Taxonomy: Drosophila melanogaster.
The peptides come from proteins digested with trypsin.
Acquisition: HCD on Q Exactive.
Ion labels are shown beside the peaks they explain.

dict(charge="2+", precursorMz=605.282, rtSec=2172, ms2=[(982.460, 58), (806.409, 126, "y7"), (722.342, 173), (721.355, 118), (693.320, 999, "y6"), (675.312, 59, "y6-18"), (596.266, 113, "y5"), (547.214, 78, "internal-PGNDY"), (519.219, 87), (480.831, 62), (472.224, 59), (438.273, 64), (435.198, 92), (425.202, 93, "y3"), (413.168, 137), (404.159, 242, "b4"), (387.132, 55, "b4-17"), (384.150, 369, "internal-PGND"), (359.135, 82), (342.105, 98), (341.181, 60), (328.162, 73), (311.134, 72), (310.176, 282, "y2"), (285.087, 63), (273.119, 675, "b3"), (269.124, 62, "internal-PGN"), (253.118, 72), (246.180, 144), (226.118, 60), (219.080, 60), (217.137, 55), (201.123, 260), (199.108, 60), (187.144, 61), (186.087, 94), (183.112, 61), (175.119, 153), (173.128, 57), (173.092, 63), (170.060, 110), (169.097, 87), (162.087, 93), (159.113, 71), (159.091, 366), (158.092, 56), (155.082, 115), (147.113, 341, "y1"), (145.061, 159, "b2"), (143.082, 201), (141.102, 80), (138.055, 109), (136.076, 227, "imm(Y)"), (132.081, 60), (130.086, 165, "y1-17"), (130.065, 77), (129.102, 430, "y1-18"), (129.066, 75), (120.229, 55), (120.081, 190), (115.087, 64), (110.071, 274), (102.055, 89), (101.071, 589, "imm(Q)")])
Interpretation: SGQMIPGNDYK
Assignment confidence: confident, 99%
PTMs: none | Molecular formula: C51H80N14O18S | Share of listed intensity explained: 52% | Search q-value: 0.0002 | Neutral mass: 1208.549 Da